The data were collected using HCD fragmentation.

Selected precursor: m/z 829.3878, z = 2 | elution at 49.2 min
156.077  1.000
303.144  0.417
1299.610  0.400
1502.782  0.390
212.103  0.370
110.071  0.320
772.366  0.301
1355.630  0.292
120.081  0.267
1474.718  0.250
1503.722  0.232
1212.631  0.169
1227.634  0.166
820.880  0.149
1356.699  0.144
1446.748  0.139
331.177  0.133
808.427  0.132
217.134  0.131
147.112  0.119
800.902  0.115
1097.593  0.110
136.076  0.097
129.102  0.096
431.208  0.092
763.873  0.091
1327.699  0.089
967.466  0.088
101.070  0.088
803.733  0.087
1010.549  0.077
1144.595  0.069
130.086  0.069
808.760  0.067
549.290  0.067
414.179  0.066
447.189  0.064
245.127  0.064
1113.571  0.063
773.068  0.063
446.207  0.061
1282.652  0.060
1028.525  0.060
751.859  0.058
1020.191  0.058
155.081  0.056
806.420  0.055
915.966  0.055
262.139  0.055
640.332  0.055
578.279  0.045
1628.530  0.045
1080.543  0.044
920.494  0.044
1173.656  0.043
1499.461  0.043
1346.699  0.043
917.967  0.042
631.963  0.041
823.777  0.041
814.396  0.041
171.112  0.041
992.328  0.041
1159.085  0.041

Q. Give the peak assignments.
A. 156.08 is y1, 303.14 is y2, 431.21 is y3, 578.28 is y4, 549.29 is y8++, 1299.61 is y10, 772.37 is y12++, 212.10 is b3, 446.21 is b5, 1355.63 is b12, 751.86 is b13++, 414.18 is y3-NH3, 1080.54 is y8-NH3, 820.88 is precursor-NH3++, 155.08 is int GP, 217.13 is int PF-CO, 245.13 is int PF, 447.19 is int PFSD, 101.07 is imm Q, 110.07 is imm H, 120.08 is imm F, 136.08 is imm Y

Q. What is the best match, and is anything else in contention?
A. GGPFSDSYRLFQFH [0.99]

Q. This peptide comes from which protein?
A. Carbonic anhydrase 1 (CA1, P00915), residues 82 to 95.

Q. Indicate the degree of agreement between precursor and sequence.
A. The deviation from the calculated m/z of 829.3915 is -4.5 ppm.

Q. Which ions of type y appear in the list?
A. y1, y2, y3, y4, y8, y10 and y12.